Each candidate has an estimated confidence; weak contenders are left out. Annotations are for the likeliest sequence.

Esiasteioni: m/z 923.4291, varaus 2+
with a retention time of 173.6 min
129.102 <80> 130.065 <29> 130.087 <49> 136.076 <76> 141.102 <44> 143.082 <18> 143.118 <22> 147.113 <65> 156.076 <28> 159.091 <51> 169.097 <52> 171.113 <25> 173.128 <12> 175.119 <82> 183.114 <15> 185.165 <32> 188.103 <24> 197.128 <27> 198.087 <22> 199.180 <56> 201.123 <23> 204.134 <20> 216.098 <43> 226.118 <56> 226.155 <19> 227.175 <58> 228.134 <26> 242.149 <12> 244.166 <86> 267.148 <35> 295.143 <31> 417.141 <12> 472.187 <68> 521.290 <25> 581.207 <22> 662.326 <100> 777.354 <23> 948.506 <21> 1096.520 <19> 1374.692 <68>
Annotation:
m/z 129.10: y1-18
m/z 130.09: y1-17
m/z 141.10: a2
m/z 147.11: y1
m/z 159.09: W immonium
m/z 169.10: b2
m/z 226.12: b3
m/z 472.19: b5
m/z 521.29: y5
m/z 948.51: y8
m/z 1374.69: y12
Peptide: PAGMDPDDVWQLSSSLK, 80%

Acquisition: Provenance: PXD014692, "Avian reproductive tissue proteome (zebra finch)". In terms of species, the sample is from Taeniopygia guttata. Recorded for this sample: run type: fraction series; extract: RIPA buffer protein extract, SDS-PAGE in-gel tryptic digest. The proteins had been digested by trypsin. How were the spectra acquired? On Q Exactive, using HCD.